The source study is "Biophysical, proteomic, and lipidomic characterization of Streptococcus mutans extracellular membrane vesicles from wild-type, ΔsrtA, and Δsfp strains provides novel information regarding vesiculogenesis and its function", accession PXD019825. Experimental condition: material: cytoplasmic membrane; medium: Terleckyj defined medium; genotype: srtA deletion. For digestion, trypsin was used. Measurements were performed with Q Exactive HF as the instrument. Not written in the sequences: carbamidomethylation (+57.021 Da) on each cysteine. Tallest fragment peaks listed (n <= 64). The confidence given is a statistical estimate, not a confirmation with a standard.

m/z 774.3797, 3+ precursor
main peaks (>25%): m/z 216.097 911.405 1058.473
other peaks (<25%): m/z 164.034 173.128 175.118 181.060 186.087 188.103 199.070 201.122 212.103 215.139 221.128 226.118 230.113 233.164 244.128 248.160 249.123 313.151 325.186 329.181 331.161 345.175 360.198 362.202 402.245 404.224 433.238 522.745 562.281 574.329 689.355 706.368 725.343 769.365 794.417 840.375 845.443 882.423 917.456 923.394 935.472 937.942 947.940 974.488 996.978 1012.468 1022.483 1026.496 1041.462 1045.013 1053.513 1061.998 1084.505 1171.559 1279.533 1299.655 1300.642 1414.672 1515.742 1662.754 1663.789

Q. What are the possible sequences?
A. SQLTQTFTDKLFADYEANTK - 99%

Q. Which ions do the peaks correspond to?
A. 248.160 y(2), 362.202 y(3), 433.238 y(4), 562.281 y(5), 725.343 y(6), 840.375 y(7), 911.405 y(8), 1058.473 y(9), 1171.559 y(10), 1299.655 y(11), 1414.672 y(12), 1515.742 y(13), 882.423 y(15)(2+), 996.978 y(17)(2+), 1053.513 y(18)(2+), 216.097 b(2), 329.181 b(3), 1022.483 b(9), 345.175 y(3)-NH3, 937.942 y(16)-NH3(2+), 1045.013 y(18)-NH3(2+), 199.070 b(2)-NH3, 188.103 a(2), 186.087 internal AN, 212.103 internal TQ-H2O, 215.139 internal LT, 221.128 internal TF-CO, 230.113 internal TQ, 244.128 internal DK, 249.123 internal TF, 313.151 internal TQT-H2O, 331.161 internal TQT

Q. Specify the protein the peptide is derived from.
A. Aminopeptidase (pepC, A0AAX1K125), residues 2 to 21.

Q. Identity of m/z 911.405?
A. It is y(8) at m/z 911.405: the last 8 residues (ADYEANTK), charge 1+.

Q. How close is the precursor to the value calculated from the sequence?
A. Referenced to the computed m/z of 774.3814, the error is -2.2 ppm.

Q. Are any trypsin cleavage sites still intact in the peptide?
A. 1, located after K10.